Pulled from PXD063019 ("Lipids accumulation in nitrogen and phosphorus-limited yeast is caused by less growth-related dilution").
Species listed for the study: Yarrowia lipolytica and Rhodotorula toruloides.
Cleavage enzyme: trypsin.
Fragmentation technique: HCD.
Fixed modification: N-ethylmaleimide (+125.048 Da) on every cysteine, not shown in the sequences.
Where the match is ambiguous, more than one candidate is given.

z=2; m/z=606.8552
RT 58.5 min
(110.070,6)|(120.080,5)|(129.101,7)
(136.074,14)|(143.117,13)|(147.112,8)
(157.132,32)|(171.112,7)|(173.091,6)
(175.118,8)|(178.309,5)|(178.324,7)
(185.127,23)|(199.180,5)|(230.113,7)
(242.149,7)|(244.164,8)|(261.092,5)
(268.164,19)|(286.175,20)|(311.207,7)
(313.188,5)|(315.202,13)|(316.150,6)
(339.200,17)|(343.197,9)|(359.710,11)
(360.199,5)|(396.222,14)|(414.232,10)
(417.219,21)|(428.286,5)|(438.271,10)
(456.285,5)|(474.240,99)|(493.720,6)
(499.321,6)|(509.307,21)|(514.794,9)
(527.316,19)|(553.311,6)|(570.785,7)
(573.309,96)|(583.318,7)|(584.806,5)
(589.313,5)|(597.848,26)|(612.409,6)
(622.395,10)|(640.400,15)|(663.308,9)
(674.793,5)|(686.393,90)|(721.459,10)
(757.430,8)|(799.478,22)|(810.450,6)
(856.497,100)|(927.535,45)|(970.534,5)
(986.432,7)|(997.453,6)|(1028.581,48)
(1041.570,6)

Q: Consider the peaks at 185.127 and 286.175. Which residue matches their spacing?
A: The gap is 101.048, which matches threonine (T), residue mass 101.048.

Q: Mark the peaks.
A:
ion	m/z
internal-GL-CO	143.12
a2	157.13
internal-GL	171.11
internal-TA	173.09
y1	175.12
b2	185.13
internal-TAG	230.11
internal-AGL	242.15
b3-H2O	268.16
b3	286.18
b4-H2O	339.20
internal-LTAG	343.20
y3	360.20
b5-H2O	396.22
b5	414.23
y4	417.22
y5	474.24
a6	499.32
b6-H2O	509.31
y11^2	514.79
b6	527.32
y6	573.31
precursor-H2O^2	597.85
a7	612.41
b7-H2O	622.40
b7	640.40
y7	686.39
b8-H2O	721.46
y8	799.48
y9	856.50
y10	927.54
y11	1028.58

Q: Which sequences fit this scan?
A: ALTAGLLVGGANR
Conf.: almost certain
Competing matches: n/a

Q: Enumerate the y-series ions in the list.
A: y1, y3, y4, y5, y6, y7, y8, y9, y10 and y11.

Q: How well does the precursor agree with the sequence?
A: Taking 606.8566 as the calculated m/z, the error equals -2.3 ppm.

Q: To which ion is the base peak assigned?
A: The annotation at m/z 856.497 is y9, which stands for the last 9 residues (GLLVGGANR), charge 1+.

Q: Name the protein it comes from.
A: ATP-dependent RNA helicase (RHTO0S_08e08152g, A0A061B281, Rhodotorula toruloides), residues 328 to 340; the same sequence is also encoded elsewhere (other genes: 2).